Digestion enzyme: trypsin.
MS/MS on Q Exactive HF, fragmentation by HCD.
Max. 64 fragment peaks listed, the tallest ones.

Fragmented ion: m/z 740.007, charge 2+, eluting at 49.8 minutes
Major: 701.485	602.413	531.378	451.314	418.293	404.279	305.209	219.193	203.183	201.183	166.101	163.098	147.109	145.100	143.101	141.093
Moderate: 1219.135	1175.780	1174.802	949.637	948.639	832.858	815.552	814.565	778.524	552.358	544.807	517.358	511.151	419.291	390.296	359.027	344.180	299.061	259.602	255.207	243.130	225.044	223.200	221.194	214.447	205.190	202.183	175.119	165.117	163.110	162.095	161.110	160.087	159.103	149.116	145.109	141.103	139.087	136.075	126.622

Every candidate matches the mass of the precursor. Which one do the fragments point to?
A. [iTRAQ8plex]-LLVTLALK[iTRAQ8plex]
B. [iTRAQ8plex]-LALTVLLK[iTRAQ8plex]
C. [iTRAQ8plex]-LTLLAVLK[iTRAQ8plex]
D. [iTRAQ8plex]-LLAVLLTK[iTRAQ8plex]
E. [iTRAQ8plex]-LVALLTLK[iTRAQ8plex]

D; [iTRAQ8plex]-LLAVLLTK[iTRAQ8plex]. Tally of matched b and y ions: 4 for A, 3 for B, 2 for C, 9 for D and 6 for E.

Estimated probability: 98%
Annotation: 305.21: cleaved tag; 390.30: a1; 418.29: b1; 451.31: y1; 531.38: b2; 552.36: y2; 602.41: b3; 701.49: b4; 778.52: y4; 814.57: b5; 948.64: y6; 949.64: y6 13C